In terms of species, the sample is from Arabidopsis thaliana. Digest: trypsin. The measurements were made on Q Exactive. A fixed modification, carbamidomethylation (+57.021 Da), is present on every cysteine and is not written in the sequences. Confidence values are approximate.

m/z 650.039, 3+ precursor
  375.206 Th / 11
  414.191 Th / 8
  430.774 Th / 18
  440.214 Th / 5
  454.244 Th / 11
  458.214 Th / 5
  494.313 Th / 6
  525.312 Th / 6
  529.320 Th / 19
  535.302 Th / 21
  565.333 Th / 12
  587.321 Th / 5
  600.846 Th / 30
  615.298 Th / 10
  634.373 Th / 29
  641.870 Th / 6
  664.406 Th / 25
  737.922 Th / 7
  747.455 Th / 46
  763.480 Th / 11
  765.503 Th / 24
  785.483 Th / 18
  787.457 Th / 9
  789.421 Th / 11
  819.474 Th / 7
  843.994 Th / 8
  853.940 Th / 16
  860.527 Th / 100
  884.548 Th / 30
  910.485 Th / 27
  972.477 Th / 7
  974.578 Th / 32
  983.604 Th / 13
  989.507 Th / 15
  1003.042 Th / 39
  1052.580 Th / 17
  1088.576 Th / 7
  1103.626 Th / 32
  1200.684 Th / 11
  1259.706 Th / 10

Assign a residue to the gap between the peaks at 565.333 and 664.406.
The residue matching the gap of 99.073 is valine (V), residue mass 99.068.

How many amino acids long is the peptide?
Length: 18 residues.

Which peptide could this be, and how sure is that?
FNIVSKDQGVPVVAFSLK
Confidence in the match: secure

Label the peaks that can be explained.
y5	565.333
y6	664.406
y7	763.480
y8	860.527
y12	1259.706
y14^2+	737.922
y15^2+	787.457
y16^2+	843.994
b3	375.206
b9	989.507
b10	1088.576
b9-NH3	972.477

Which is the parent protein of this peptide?
Glutamate decarboxylase 2 (GAD2, Q42472), residues 363 to 380 (shared; other genes: 1).

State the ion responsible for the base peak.
m/z 860.527 is identified as y8, representing the last 8 residues (PVVAFSLK), charge 1+.

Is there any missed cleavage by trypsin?
n = 1; after K6.

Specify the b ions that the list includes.
b3, b9 and b10.